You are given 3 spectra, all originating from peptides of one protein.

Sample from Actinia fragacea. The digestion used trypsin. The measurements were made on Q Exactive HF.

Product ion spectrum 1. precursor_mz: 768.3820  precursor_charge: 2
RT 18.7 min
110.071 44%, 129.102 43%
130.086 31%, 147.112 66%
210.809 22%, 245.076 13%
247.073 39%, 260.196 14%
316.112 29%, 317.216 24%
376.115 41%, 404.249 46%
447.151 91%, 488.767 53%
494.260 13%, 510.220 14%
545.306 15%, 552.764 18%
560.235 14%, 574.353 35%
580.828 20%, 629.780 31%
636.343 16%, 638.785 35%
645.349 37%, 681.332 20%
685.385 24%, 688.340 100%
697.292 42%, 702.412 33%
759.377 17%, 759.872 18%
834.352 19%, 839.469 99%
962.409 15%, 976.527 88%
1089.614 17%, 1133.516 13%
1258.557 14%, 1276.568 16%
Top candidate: MDEAIHHQGISGIK
Est. probability: 0.99
Peaks accounted for:
| m/z | ion |
|---|---|
| 110.071 | imm. H |
| 129.102 | y1-H2O |
| 130.086 | y1-NH3 |
| 147.112 | y1 |
| 245.076 | int. DE |
| 247.073 | b2 |
| 260.196 | y2 |
| 316.112 | int. DEA |
| 317.216 | y3 |
| 376.115 | b3 |
| 404.249 | y4 |
| 447.151 | b4 |
| 488.767 | y9^2+ |
| 510.220 | b9^2+ |
| 545.306 | y10^2+ |
| 560.235 | b5 |
| 574.353 | y6 |
| 580.828 | y11^2+ |
| 629.780 | b12-H2O^2+ |
| 636.343 | y12-H2O^2+ |
| 638.785 | b12^2+ |
| 645.349 | y12^2+ |
| 685.385 | y7-NH3 |
| 697.292 | b6 |
| 702.412 | y7 |
| 759.377 | p-H2O^2+ |
| 759.872 | p-NH3^2+ |
| 834.352 | b7 |
| 839.469 | y8 |
| 962.409 | b8 |
| 976.527 | y9 |
| 1089.614 | y10 |
| 1258.557 | b12-H2O |
| 1276.568 | b12 |

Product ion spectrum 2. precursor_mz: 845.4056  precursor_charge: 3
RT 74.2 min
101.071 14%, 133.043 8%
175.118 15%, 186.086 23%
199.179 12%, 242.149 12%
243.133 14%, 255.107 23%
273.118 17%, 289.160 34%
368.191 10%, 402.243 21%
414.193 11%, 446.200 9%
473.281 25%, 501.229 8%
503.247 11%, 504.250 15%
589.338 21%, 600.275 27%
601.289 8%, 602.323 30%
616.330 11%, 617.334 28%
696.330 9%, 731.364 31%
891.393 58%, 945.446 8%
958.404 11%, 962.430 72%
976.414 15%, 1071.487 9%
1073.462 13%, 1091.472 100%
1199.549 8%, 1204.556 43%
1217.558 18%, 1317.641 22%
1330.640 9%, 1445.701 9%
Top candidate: ANSIDSTADTLQLIEAC[Carbamidomethyl]EEAINR
Est. probability: 0.99
Peaks accounted for:
| m/z | ion |
|---|---|
| 101.071 | imm. Q |
| 133.043 | imm. C(cam) |
| 175.118 | y1 |
| 186.086 | b2 |
| 242.149 | int. LQ |
| 243.133 | int. IE |
| 255.107 | b3-H2O |
| 273.118 | b3 |
| 289.160 | y2 |
| 368.191 | b4-H2O |
| 402.243 | y3 |
| 446.200 | y7^2+ |
| 473.281 | y4 |
| 501.229 | b5 |
| 602.323 | y5 |
| 731.364 | y6 |
| 891.393 | y7 |
| 958.404 | b10-H2O |
| 962.430 | y8 |
| 976.414 | b10 |
| 1071.487 | b11-H2O |
| 1073.462 | y9-H2O |
| 1091.472 | y9 |
| 1199.549 | b12-H2O |
| 1204.556 | y10 |
| 1217.558 | b12 |
| 1317.641 | y11 |
| 1330.640 | b13 |
| 1445.701 | y12 |

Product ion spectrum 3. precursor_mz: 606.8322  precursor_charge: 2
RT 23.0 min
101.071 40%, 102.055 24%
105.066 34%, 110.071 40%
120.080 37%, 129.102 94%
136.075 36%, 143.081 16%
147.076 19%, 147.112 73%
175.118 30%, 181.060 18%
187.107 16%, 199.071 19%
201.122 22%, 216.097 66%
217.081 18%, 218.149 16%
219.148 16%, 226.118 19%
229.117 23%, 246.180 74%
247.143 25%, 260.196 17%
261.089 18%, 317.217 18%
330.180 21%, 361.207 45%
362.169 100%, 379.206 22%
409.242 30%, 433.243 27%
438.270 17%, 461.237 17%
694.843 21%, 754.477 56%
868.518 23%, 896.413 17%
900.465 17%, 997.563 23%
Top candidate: SQENPQLVVAK
Est. probability: 0.99
Peaks accounted for:
| m/z | ion |
|---|---|
| 101.071 | imm. Q |
| 102.055 | imm. E |
| 129.102 | y1-H2O |
| 147.112 | y1 |
| 199.071 | b2-NH3 |
| 201.122 | y2-NH3 |
| 216.097 | b2 |
| 218.149 | y2 |
| 317.217 | y3 |
| 438.270 | int. PQLV |
| 754.477 | y7 |
| 868.518 | y8 |
| 997.563 | y9 |

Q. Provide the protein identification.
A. Vinculin (LOC116293823, A0A6P8HPZ5, Actinia tenebrosa).

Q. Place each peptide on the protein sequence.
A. MDEAIHHQGISGIK (363-376), ANSIDSTADTLQLIEACEEAINR (600-622), SQENPQLVVAK (632-642).

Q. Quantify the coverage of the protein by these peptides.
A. The sequence coverage is 48 of 970 residues, equal to 5%.